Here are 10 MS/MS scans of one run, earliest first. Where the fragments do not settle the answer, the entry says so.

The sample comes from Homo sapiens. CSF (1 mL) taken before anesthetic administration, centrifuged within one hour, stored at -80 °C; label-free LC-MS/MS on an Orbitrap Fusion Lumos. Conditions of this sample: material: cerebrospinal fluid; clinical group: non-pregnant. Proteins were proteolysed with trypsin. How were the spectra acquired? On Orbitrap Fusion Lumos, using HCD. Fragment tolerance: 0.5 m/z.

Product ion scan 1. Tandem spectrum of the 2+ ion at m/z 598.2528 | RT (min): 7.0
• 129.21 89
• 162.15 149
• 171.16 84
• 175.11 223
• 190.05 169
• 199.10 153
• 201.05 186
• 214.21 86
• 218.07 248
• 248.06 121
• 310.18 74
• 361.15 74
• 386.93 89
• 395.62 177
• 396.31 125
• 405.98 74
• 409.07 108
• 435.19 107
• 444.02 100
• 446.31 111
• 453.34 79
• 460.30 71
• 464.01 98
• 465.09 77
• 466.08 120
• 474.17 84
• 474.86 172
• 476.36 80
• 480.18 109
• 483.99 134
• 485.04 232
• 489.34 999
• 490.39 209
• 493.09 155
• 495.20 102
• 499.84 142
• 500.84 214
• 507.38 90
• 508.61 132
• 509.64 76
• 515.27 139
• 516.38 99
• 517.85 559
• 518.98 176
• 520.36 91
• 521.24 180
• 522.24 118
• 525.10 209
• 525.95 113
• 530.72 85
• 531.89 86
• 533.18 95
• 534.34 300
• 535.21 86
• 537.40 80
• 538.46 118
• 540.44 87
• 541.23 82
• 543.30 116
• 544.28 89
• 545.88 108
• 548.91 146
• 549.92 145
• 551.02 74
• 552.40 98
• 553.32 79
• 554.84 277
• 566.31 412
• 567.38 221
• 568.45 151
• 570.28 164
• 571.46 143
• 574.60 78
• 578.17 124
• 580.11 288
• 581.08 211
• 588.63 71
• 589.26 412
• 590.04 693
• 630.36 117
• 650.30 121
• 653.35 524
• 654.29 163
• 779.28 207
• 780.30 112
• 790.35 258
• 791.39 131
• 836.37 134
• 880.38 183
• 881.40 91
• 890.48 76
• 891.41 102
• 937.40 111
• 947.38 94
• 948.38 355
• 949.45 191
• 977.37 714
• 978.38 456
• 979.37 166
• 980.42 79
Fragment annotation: 175.11 (y_1), 248.06 (b_2), 474.86 (y_8 2+), 554.84 (y_9 2+), 566.31 (y_4), 589.26 (precursor-H2O 2+), 590.04 (precursor-NH3 2+), 653.35 (y_5), 654.29 (y_5 13C), 790.35 (y_6), 791.39 (y_6 13C), 890.48 (b_8), 891.41 (y_7), 948.38 (y_8), 949.45 (y_8 13C)
Candidate peptides: {"SC[Carbamidomethyl]GTHSPYMR": "firm"}
Modified residues: carbamidomethylation on C2; Theoretical neutral mass: 1194.4910 Da; Precursor mass error: +0.0 ppm; Intensity explained: 24%; Backbone bonds with an ion: 8 of 9; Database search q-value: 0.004; Species: Homo sapiens; Neutral mass: 1194.491 Da

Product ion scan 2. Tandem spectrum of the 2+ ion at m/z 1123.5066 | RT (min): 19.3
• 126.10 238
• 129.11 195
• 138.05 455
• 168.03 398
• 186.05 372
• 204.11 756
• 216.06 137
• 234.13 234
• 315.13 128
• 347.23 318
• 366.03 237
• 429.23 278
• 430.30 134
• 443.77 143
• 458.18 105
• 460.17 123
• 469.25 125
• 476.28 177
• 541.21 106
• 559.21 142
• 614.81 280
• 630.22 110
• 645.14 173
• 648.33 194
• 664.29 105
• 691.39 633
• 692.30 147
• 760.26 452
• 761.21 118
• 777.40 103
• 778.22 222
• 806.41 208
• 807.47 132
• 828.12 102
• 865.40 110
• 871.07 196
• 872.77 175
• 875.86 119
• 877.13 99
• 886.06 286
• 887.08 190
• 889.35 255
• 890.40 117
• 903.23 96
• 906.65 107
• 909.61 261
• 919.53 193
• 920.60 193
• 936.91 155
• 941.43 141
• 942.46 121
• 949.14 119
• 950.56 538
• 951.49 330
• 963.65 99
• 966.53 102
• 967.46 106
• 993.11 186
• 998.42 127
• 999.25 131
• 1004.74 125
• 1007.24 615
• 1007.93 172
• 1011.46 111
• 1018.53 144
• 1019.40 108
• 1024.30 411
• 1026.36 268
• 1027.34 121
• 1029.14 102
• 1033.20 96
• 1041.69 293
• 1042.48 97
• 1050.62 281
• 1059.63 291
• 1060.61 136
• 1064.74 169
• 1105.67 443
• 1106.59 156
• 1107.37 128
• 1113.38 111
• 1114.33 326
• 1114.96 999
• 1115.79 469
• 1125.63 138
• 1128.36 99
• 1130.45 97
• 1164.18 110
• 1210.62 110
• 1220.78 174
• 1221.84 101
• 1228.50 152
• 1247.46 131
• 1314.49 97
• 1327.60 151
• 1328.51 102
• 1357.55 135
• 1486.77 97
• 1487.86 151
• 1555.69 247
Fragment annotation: 129.11 (y_1-H2O), 234.13 (y_2), 315.13 (b_3), 347.23 (y_3), 476.28 (y_4), 541.21 (b_5-H2O), 559.21 (b_5), 691.39 (y_6), 692.30 (y_6 13C), 760.26 (b_7), 761.21 (b_7 13C), 806.41 (y_7), 807.47 (y_7 13C), 889.35 (b_8), 890.40 (b_8 13C), 919.53 (y_8), 950.56 (b_17 2+), 966.53 (y_17 2+), 998.42 (a_9), 1007.24 (b_18 2+), 1018.53 (y_9), 1019.40 (y_9 13C), 1024.30 (y_18 2+), 1026.36 (b_9), 1027.34 (b_9 13C), 1050.62 (b_19 2+ or y_19-H2O 2+), 1059.63 (y_19 2+), 1113.38 (b_10), 1114.96 (precursor-H2O 2+), 1228.50 (b_11), 1327.60 (b_12), 1328.51 (b_12 13C), 1357.55 (y_12), 1486.77 (y_13), 1555.69 (b_14)
Candidate peptides: {"KAN[Deamidated]DESNEHSDVIDSQELSK": "tentative", "KANDESN[Deamidated]EHSDVIDSQELSK": "speculative"}
Species: Homo sapiens; Neutral mass: 2244.999 Da

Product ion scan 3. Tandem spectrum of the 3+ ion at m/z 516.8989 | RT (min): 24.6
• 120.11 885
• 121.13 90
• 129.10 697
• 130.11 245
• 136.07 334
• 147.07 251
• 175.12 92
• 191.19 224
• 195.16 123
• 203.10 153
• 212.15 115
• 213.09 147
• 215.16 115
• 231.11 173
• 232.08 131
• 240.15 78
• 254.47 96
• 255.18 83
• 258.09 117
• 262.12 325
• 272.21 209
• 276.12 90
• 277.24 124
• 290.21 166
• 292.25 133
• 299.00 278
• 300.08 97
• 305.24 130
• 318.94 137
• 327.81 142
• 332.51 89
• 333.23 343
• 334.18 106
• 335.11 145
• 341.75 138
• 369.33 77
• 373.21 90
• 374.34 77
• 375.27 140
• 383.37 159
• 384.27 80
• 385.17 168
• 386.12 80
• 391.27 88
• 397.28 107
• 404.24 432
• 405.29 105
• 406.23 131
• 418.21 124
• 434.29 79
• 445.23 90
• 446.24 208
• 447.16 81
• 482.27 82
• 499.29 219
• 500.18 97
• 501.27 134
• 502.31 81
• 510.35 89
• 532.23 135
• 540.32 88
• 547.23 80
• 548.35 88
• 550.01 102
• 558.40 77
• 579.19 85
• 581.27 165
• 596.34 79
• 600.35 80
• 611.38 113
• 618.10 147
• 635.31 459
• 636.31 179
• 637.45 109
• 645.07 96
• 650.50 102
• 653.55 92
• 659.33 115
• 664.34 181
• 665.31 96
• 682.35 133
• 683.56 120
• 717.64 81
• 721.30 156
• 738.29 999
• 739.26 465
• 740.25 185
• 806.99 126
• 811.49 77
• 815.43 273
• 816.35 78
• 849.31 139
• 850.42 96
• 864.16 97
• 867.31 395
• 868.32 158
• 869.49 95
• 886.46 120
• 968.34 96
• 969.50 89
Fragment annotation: 120.11 (imm F), 129.10 (y_1-H2O), 136.07 (imm Y), 147.07 (y_1), 262.12 (y_2), 292.25 (b_2), 333.23 (y_3), 341.75 (b_6 2+), 404.24 (y_4), 405.29 (y_4 13C), 406.23 (b_7 2+ or a_4), 532.23 (y_5), 558.40 (y_10 2+), 581.27 (b_5), 635.31 (y_6), 636.31 (y_6 13C), 664.34 (b_6-H2O), 682.35 (b_6), 738.29 (y_7), 739.26 (y_7 13C), 811.49 (b_7), 867.31 (y_8), 868.32 (y_8 13C), 968.34 (y_9)
Candidate peptides: {"YKAAFTECCQAADK": "firm"}
Modified residues: none; Theoretical neutral mass: 1547.6748 Da; Precursor mass error: +0.0 ppm; Intensity explained: 44%; Backbone bonds with an ion: 11 of 13; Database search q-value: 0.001; Species: Homo sapiens; Neutral mass: 1547.675 Da

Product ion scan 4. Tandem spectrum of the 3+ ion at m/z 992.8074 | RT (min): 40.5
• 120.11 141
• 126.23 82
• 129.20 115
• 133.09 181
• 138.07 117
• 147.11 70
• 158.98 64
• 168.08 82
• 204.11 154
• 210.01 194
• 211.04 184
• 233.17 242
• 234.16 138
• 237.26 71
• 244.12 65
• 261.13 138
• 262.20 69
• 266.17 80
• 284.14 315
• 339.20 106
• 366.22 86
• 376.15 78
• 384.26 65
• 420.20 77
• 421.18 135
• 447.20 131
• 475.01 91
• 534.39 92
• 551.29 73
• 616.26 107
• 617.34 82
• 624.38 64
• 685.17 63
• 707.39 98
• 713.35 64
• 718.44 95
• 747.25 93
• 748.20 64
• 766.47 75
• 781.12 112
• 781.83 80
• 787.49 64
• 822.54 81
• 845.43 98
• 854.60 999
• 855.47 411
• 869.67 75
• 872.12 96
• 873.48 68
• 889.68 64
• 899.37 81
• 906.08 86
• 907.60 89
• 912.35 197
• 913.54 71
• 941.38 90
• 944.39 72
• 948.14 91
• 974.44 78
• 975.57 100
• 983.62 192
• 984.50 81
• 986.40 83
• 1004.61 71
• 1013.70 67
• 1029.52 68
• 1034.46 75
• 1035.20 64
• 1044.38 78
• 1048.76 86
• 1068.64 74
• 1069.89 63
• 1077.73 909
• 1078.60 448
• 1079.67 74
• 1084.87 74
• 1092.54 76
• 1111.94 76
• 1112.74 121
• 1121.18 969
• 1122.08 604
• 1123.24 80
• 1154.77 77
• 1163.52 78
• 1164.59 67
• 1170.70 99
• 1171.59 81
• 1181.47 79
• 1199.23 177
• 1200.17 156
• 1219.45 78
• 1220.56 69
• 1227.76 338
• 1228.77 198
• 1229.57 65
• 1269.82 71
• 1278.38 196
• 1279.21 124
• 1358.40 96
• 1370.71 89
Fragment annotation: 120.11 (imm F), 147.11 (y_1), 233.17 (a_2), 261.13 (b_2), 266.17 (y_2-H2O), 284.14 (y_2), 366.22 (y_3-NH3), 421.18 (b_3), 551.29 (a_5), 781.83 (b_15-H2O 2+), 822.54 (b_8), 854.60 (y_16 2+), 906.08 (y_26 3+), 907.60 (y_9), 912.35 (y_17 2+), 1004.61 (y_10-H2O), 1035.20 (b_19 2+), 1077.73 (y_20 2+), 1121.18 (y_21 2+), 1170.70 (y_22 2+), 1199.23 (y_23 2+), 1227.76 (y_24 2+), 1278.38 (y_25 2+), 1358.40 (y_26 2+)
Candidate peptides: {"FLC[Carbamidomethyl]TGGVSPYADPNTC[Carbamidomethyl]RGDSGGPLIVHK selected as M+1": "tentative", "FLC[Carbamidomethyl]TGGVSPYADPN[Deamidated]TC[Carbamidomethyl]RGDSGGPLIVHK": "speculative"}
Neutral mass: 2975.400 Da (M+1 peak)

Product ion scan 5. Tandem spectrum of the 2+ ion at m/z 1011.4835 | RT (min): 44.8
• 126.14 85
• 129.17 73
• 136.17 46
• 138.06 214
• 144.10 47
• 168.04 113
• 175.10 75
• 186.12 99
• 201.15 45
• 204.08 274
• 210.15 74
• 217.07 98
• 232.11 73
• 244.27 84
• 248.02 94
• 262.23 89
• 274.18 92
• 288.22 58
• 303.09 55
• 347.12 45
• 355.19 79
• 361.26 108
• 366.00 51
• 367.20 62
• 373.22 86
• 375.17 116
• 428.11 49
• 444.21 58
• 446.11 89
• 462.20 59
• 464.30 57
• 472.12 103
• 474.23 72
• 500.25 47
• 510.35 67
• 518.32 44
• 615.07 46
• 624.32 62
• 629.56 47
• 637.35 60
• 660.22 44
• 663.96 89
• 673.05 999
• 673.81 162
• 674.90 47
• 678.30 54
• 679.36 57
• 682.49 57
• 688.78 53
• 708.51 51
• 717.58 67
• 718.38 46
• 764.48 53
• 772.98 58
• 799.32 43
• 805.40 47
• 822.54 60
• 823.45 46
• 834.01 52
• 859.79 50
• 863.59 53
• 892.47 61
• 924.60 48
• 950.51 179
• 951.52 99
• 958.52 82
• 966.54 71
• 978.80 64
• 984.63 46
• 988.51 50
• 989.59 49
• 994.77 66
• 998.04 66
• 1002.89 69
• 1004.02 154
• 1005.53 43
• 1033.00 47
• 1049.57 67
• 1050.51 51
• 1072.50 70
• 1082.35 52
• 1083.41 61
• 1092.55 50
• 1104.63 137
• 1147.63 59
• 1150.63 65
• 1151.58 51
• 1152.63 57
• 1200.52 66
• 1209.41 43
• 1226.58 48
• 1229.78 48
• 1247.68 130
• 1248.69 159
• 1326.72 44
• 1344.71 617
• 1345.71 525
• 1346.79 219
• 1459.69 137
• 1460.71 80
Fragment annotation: 136.17 (imm Y), 175.10 (y_1), 217.07 (b_2), 262.23 (y_2), 361.26 (y_3), 446.11 (b_4-H2O), 474.23 (y_4), 624.32 (y_11 2+), 637.35 (y_5), 660.22 (b_6-H2O), 663.96 (y_12-H2O 2+), 673.05 (y_12 2+), 678.30 (b_6), 708.51 (y_6), 805.40 (y_7-NH3), 822.54 (y_7), 950.51 (y_8), 951.52 (y_8 13C), 1049.57 (y_9), 1050.51 (y_9 13C), 1072.50 (b_10), 1150.63 (y_10), 1151.58 (y_10 13C), 1200.52 (b_11), 1247.68 (y_11), 1326.72 (y_12-H2O), 1344.71 (y_12), 1345.71 (y_12 13C), 1459.69 (y_13), 1460.71 (y_13 13C)
Candidate peptides: {"DTSC[Carbamidomethyl]VN[Deamidated]PPTVQNAYIVSR": "firm"}
Modified residues: carbamidomethylation on C4 and deamidation on N6; Theoretical neutral mass: 2020.9524 Da; Precursor mass error: +0.0 ppm; Intensity explained: 45%; Backbone bonds with an ion: 14 of 17; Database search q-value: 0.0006; Species: Homo sapiens; Neutral mass: 2020.952 Da

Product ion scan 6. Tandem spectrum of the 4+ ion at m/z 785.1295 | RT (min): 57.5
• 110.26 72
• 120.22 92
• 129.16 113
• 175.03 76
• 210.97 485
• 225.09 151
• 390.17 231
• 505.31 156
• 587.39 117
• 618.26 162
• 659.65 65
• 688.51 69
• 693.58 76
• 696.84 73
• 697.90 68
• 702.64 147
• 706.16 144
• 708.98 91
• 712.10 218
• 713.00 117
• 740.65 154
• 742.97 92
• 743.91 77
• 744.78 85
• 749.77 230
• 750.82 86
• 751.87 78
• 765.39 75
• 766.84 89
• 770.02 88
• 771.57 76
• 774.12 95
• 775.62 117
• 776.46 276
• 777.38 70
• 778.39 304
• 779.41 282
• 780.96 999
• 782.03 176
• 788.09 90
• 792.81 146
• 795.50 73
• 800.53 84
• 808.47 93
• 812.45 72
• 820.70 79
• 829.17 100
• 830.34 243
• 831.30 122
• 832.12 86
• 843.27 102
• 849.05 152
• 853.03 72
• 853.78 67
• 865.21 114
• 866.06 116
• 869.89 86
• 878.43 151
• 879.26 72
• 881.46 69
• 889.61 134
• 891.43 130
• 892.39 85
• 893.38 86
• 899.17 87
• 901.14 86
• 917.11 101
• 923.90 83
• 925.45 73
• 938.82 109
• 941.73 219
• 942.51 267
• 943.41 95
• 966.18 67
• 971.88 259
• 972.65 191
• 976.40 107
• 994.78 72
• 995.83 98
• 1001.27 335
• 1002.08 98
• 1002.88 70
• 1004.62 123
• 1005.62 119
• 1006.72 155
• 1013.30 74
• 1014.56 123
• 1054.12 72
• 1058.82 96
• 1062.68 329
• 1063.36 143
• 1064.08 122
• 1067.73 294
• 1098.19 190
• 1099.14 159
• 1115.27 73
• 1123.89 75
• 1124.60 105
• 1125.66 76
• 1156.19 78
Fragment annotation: 175.03 (y_1), 225.09 (b_2), 390.17 (y_3), 505.31 (y_4), 618.26 (y_5), 778.39 (y_6), 780.96 (precursor-H2O 4+), 830.34 (b_7), 831.30 (b_7 13C), 891.43 (y_7), 892.39 (y_7 13C), 925.45 (b_8-H2O), 941.73 (y_15 2+), 1001.27 (y_25 3+), 1004.62 (y_8), 1014.56 (b_9), 1062.68 (y_17 2+), 1067.73 (b_18 2+), 1098.19 (y_18 2+)
Candidate peptides: {"HSTIFEN[Deamidated]LANKADRDQYELLC[Carbamidomethyl]LDNTR": "fair", "HSTIFENLANKADRDQ[Deamidated]YELLC[Carbamidomethyl]LDNTR": "speculative"}
Species: Homo sapiens; Neutral mass: 3136.489 Da

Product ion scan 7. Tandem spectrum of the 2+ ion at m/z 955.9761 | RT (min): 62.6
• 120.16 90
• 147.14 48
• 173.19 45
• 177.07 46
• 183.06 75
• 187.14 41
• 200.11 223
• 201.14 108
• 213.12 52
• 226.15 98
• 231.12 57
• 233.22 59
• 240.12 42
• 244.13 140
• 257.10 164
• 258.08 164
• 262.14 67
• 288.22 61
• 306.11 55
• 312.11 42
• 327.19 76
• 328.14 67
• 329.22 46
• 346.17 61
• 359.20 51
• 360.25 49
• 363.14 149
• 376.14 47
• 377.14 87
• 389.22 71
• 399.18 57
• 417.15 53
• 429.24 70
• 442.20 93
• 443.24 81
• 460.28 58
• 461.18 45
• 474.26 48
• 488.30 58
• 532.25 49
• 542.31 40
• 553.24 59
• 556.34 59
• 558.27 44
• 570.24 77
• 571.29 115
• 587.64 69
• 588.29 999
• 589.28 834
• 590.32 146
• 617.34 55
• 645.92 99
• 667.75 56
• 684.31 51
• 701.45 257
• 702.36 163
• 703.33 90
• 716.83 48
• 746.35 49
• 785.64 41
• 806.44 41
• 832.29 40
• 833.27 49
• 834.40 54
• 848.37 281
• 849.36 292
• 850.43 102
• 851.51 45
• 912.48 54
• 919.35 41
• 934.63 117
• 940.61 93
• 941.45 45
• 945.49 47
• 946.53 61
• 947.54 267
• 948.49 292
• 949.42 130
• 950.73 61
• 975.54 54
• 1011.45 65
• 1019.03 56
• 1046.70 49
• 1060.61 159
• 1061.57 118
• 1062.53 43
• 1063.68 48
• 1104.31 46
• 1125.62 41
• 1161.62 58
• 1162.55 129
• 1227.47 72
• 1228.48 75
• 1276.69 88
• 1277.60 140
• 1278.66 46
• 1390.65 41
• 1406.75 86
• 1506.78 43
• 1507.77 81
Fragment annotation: 120.16 (imm F), 147.14 (y_1), 183.06 (b_2-NH3), 200.11 (b_2), 240.12 (b_3-NH3), 244.13 (y_2-H2O), 257.10 (b_3), 262.14 (y_2), 346.17 (y_3-NH3), 363.14 (y_3), 376.14 (a_4), 474.26 (y_4-H2O), 488.30 (b_5-NH3), 571.29 (y_5-H2O), 589.28 (y_5), 590.32 (y_5 13C), 617.34 (b_6-NH3), 684.31 (y_6-H2O), 702.36 (y_6), 703.33 (y_6 13C), 832.29 (b_8-H2O), 833.27 (b_8-NH3), 849.36 (y_7), 945.49 (b_9-H2O), 948.49 (y_8), 949.42 (y_8 13C), 1061.57 (y_9), 1062.53 (b_10), 1162.55 (y_10), 1277.60 (y_11), 1278.66 (y_11 13C), 1406.75 (y_12), 1507.77 (y_13)
Candidate peptides: {"AQGFTEDTIVFLPQ[Deamidated]TDK": "tentative", "AQGFTEDTIVFLPQTDK selected as M+1": "speculative", "AQ[Deamidated]GFTEDTIVFLPQTDK": "speculative"}
Neutral mass: 1909.938 Da

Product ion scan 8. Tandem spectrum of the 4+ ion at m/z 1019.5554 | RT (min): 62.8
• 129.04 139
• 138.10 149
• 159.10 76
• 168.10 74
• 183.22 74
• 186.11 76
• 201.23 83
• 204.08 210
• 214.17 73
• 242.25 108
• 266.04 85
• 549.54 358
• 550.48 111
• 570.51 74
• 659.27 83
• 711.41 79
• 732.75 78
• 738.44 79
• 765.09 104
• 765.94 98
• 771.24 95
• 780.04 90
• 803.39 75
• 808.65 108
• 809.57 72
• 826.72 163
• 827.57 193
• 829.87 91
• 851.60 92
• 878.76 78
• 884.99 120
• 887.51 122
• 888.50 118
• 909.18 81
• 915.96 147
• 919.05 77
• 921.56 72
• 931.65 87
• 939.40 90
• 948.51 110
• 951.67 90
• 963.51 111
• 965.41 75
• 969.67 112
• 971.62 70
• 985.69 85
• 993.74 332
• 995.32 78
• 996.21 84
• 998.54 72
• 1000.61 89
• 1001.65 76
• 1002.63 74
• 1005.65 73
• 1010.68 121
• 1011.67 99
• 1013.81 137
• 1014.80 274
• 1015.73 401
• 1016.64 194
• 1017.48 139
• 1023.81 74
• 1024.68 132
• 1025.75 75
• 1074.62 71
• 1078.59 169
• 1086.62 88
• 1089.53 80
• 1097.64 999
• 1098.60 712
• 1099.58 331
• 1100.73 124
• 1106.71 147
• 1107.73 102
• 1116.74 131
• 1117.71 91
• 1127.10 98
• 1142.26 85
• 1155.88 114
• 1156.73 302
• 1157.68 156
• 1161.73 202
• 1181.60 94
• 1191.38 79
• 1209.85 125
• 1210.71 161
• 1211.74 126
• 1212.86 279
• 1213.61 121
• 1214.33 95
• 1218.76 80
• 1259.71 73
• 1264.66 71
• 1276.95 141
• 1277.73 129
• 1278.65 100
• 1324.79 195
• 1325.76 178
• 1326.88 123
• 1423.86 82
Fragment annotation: 129.04 (y_1-H2O), 159.10 (imm W), 183.22 (b_2-H2O), 201.23 (b_2), 549.54 (y_9 2+), 659.27 (y_5), 711.41 (b_7-NH3), 780.04 (b_14 2+), 887.51 (y_7), 985.69 (b_9), 1000.61 (y_8), 1005.65 (b_19-H2O 2+), 1086.62 (b_10), 1097.64 (y_9), 1098.60 (y_9 13C), 1106.71 (b_21 2+), 1116.74 (y_20 2+), 1210.71 (y_10), 1211.74 (y_10 13C), 1212.86 (b_23 2+), 1276.95 (b_24 2+), 1324.79 (y_11), 1325.76 (y_11 13C), 1423.86 (y_12)
Candidate peptides: {"VTGWGNLKETWTANVGKGQPSVLQVVNLPIVERPVC[Carbamidomethyl]K selected as M+1": "tentative", "VTGWGNLKETWTANVGKGQPSVLQ[Deamidated]VVNLPIVERPVC[Carbamidomethyl]K": "speculative"}
Neutral mass: 4074.192 Da (M+1 peak)

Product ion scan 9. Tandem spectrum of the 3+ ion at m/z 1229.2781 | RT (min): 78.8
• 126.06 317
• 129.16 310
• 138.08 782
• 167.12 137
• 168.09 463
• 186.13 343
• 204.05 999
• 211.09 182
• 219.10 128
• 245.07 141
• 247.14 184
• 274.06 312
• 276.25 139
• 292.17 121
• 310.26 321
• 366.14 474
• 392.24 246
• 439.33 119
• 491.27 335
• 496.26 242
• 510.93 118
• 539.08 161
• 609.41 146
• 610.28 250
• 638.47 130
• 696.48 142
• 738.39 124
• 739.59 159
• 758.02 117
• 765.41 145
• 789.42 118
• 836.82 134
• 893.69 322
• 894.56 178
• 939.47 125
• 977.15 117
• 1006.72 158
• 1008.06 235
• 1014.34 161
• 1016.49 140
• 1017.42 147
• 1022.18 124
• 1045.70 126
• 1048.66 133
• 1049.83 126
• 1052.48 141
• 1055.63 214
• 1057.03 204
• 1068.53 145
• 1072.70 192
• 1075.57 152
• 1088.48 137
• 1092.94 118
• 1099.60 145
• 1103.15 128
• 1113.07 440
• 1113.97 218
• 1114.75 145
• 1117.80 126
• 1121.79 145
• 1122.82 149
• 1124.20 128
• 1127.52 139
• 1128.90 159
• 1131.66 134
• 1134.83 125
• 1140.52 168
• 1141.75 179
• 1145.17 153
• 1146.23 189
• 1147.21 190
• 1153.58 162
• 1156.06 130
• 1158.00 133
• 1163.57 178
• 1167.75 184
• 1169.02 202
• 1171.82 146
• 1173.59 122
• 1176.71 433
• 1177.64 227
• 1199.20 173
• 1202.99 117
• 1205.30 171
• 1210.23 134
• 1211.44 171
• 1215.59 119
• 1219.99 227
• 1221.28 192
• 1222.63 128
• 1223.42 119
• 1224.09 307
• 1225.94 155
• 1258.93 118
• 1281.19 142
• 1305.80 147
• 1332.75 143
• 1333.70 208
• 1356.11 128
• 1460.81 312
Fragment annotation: 129.16 (y_1-H2O), 219.10 (a_2), 247.14 (b_2), 292.17 (y_2-H2O), 310.26 (y_2), 439.33 (y_3), 491.27 (b_4), 496.26 (y_4), 609.41 (y_5), 638.47 (b_5), 738.39 (y_6), 893.69 (b_15 2+), 1014.34 (b_17 2+ or y_8), 1075.57 (b_9), 1127.52 (y_9), 1147.21 (y_28 3+), 1176.71 (y_19 2+), 1305.80 (y_21 2+ or a_11), 1333.70 (b_11)
Candidate peptides: {"VFDEFKPLVEEPQNLIKQNC[Carbamidomethyl]ELFEQ[Deamidated]LGEYK selected as M+1": "fair", "VFDEFKPLVEEPQNLIKQ[Deamidated]NC[Carbamidomethyl]ELFEQ[Deamidated]LGEYK": "speculative"}
Species: Homo sapiens; Neutral mass: 3684.812 Da (M+1 peak)

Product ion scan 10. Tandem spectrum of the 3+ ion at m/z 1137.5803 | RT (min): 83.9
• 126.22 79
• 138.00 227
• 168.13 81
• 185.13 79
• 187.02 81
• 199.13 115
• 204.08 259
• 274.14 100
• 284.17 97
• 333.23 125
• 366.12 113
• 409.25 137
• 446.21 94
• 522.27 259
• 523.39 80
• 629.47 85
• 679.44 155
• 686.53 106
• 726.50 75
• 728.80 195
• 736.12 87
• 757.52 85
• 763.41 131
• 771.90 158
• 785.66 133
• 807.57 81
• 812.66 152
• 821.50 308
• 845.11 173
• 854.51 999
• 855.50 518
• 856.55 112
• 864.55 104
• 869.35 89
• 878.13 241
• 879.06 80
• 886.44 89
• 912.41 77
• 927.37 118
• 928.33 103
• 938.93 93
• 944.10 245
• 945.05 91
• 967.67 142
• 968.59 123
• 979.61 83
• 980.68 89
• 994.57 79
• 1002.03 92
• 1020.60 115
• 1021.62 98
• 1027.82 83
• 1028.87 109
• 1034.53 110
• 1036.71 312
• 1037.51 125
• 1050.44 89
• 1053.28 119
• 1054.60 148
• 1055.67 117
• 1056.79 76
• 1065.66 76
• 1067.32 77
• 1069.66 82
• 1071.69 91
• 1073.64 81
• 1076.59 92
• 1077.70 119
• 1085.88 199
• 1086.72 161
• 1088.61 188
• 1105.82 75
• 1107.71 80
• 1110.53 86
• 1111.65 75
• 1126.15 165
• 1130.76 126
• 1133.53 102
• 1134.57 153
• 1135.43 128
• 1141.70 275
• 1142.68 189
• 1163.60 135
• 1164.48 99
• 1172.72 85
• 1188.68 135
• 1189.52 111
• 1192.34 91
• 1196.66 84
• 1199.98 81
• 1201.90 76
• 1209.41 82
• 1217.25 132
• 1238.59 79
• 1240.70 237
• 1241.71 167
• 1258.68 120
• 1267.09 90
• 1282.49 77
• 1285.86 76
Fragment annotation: 333.23 (y_2), 446.21 (y_3), 757.52 (y_6), 771.90 (b_14 2+), 821.50 (b_15 2+), 854.51 (y_7), 855.50 (y_7 13C), 878.13 (b_16 2+), 927.37 (b_17 2+), 967.67 (y_8), 1036.71 (b_19 2+), 1054.60 (y_9), 1055.67 (y_9 13C), 1141.70 (y_10), 1142.68 (y_10 13C), 1240.70 (y_11), 1241.71 (y_11 13C)
Candidate peptides: {"NAPTPQEFREGEDAVIVCDVVSSLPPTIIWK": "firm"}
Modified residues: none; Theoretical neutral mass: 3409.7228 Da; Precursor mass error: -1.1 ppm; Intensity explained: 31%; Backbone bonds with an ion: 13 of 30; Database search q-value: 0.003; Species: Homo sapiens; Neutral mass: 3409.719 Da